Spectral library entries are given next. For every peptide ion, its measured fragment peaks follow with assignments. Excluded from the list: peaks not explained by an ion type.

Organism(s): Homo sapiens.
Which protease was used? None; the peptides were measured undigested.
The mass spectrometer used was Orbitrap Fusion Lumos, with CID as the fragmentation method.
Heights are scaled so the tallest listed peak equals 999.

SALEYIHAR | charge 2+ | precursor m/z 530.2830
-----
451.248 999 y7^2
659.362 895 y5
496.297 774 y4
788.405 685 y6
383.214 570 y3
564.265 242 b5
901.490 123 y7
246.156 118 y2
814.409 110 b7
383.190 100 b4-18
885.448 94 b8
401.206 93 b4
-----
Est. probability: 0.99